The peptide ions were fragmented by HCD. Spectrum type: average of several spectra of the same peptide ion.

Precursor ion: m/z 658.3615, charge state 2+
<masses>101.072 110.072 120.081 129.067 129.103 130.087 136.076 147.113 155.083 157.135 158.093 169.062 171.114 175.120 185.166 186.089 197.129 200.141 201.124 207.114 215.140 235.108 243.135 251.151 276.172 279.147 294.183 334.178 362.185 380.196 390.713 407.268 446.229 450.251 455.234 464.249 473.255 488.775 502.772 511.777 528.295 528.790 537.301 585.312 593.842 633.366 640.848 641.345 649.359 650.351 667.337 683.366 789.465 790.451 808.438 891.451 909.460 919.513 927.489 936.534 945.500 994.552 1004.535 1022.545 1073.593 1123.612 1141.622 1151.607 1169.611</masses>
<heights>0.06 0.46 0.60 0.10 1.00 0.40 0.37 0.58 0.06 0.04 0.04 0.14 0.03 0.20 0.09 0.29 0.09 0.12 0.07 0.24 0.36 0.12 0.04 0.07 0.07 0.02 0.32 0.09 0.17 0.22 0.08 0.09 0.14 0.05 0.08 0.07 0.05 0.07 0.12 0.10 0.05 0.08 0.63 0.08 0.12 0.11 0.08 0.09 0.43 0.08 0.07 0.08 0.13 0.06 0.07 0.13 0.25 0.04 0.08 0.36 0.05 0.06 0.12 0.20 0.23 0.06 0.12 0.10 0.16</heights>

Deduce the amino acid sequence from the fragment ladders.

At charge 2+, a precursor m/z of 658.3615 gives a neutral mass of 1314.708 Da.

The y ions, taken from the C-terminus, build up from water plus a proton (19.018):
y1 147.113: +128.095 = K
y2 294.183: +147.070 = F
y3 407.268: +113.085 = L/I
y5 633.366: +226.098 = a gap that may be E + P (this step gives no order)
y6 789.465: +156.099 = R
y7 936.534: +147.069 = F
y8 1073.593: +137.059 = H
Going from the last y ion to the whole peptide (MH+): 242.12 = a gap that may be E + L/I, or K + N (this step gives no order)

b series, read from the N-terminus, starting from a proton (1.007):
b2 243.135: +242.128 = a gap that may be E + L/I, or K + N (this step gives no order)
b3 380.196: +137.061 = H
b5 683.366: +303.170 = a gap that may be F + R (this step gives no order)
b7 909.460: +226.094 = a gap that may be E + P (this step gives no order)
b8 1022.545: +113.085 = L/I
b9 1169.611: +147.066 = F
(MH+ - H2O) less the final b ion: 128.09 = K

That gives [242.128]HFR[226.094]LFK; these steps do not settle the rest. I and L are not distinguished.

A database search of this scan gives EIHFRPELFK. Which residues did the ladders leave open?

242.128: EI, 242.127 by calculation
226.094: PE, 226.095 by calculation
Its calculated mass is 1314.708 Da, and the precursor gives 1314.708.

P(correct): 99%
Labelled peaks: y1 (147.113), y2 (294.183), y3 (407.268), y5 (633.366), y6 (789.465), y7 (936.534), y8 (1073.593), y8++ (537.301), y9++ (593.842), b2 (243.135), b3 (380.196), b5 (683.366), b6++ (390.713), b7 (909.460), b7++ (455.234), b8 (1022.545), b8++ (511.777), b9 (1169.611), b9++ (585.312), y1-H2O (129.103), y1-NH3 (130.087), y2-H2O (276.172), y7-NH3 (919.513), y8-H2O++ (528.295), y8-NH3++ (528.790), b3-H2O (362.185), b7-H2O (891.451), b7-H2O++ (446.229), b8-H2O (1004.535), b8-H2O++ (502.772), b9-H2O (1151.607), a2 (215.140), a8 (994.552), a9 (1141.622), precursor-H2O++ (649.359), int. IH (251.151), immonium H (110.072), immonium F (120.081)